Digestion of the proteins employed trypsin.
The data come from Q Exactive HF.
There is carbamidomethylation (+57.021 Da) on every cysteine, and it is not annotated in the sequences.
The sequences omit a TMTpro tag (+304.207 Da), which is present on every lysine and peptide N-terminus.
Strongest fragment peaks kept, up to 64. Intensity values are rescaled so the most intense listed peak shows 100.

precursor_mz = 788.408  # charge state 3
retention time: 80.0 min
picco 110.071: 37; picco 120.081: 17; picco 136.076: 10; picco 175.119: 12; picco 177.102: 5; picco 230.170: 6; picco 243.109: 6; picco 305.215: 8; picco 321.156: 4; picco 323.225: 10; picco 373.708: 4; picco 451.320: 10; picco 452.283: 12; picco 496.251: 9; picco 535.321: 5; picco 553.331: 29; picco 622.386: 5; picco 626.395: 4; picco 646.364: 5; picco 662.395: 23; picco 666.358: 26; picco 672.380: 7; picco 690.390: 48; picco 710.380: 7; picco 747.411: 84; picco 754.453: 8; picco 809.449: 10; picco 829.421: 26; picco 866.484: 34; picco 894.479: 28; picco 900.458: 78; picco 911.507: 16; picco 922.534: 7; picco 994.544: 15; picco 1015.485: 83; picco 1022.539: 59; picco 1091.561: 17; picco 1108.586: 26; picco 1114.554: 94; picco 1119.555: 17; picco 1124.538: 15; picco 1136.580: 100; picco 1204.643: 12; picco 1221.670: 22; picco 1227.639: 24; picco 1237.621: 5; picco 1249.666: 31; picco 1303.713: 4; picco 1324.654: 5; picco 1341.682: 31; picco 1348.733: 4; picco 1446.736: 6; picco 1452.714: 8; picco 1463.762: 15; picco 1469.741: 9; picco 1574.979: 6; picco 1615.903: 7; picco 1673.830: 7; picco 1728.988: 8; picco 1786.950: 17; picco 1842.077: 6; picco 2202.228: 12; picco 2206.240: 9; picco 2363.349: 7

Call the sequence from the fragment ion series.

Precursor (3+) at m/z 788.408: neutral mass 2362.202 Da.

y series, read from the C-terminus, starting from water plus a proton (19.018):
y1 175.119: +156.101 = R
y? 496.251: +321.132 = a gap of unknown composition
y? 666.358: +170.107 = possibly A + V, or G + L/I
y? 829.421: +163.063 = Y
y? 900.458: +71.037 = A
y? 1015.485: +115.027 = D
y? 1114.554: +99.069 = V
y? 1227.639: +113.085 = L/I
y? 1341.682: +114.043 = N
y? 1469.741: +128.059 = Q
y? 1673.830: +204.089 = possibly F + G
From the last y ion to the whole peptide (MH+): 689.38 = a gap of unknown composition

Stepping through the b ions from the N-terminus, beginning from a proton (1.007):
b1 452.283: +451.276 = F with the terminal +304.21
b2 553.331: +101.048 = T
b3 690.390: +137.059 = H
b4 747.411: +57.021 = G
b5 894.479: +147.068 = F
b6 1022.539: +128.060 = Q
b7 1136.580: +114.041 = N
b8 1249.666: +113.086 = L/I
b9 1348.733: +99.067 = V
b10 1463.762: +115.029 = D

The steps fix FTHGFQNLVDAY<170.107><321.132>R, where a mass stands for residues that they leave open. Leu and Ile weigh the same, so both are written L.

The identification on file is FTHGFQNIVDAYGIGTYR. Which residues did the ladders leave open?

The gap of 170.107 is GI, calculated 170.106.
The gap of 321.132 is GTY, calculated 321.132.
The peptide's calculated mass is 2362.203 Da.

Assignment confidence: 0.99
Fragment matches:
110.071,immonium H
120.081,immonium F
136.076,immonium Y
175.119,y1
243.109,int. QN
305.215,intact tag
321.156,y2-17
452.283,b1
496.251,y4
535.321,b2-18
553.331,b2
662.395,a3
666.358,y6
672.380,b3-18
690.390,b3
747.411,b4
829.421,y7
866.484,a5
894.479,b5
900.458,y8
994.544,a6
1015.485,y9
1022.539,b6
1108.586,a7
1114.554,y10
1119.555,b7-17
1136.580,b7
1221.670,a8
1227.639,y11
1249.666,b8
1324.654,y12-17
1341.682,y12
1348.733,b9
1446.736,b10-17
1452.714,y13-17
1463.762,b10
1469.741,y13
1673.830,y15